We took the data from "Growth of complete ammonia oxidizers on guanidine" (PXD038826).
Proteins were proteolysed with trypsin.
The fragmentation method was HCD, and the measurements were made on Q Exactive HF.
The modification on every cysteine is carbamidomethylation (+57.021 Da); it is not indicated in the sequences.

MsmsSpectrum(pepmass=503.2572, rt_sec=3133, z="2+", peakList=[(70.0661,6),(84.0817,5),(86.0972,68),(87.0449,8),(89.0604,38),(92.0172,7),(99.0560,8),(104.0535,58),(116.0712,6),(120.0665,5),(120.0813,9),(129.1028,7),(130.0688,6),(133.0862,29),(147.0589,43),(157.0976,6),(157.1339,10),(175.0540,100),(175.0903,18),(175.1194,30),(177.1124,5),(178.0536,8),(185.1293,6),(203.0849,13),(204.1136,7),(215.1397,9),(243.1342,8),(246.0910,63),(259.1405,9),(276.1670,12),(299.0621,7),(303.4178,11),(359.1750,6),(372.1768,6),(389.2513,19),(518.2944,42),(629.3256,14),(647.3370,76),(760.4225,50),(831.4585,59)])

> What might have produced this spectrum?
(+43.01)-MALEELTR
Est. probability: 90%

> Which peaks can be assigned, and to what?
86.0972	Imm-L/I
104.0535	Imm-M
147.0589	a1
157.1339	internal AL-CO
175.0540	b1
175.1194	y1
185.1293	internal AL
215.1397	internal LT
243.1342	internal LE
246.0910	b2
259.1405	y2-NH3
276.1670	y2
359.1750	b3
372.1768	internal LEE
389.2513	y3
518.2944	y4
629.3256	y5-H2O
647.3370	y5
760.4225	y6
831.4585	y7

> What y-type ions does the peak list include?
y1, y2, y3, y4, y5, y6 and y7.

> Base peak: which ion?
Ion b1 is the peak at m/z 175.0540: the first residue (M), charge 1+.

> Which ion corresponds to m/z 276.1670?
What appears at m/z 276.1670 is y2, namely the last 2 residues (TR), charge 1+.

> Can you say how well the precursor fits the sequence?
Theoretical m/z 503.2553; mass error +3.7 ppm.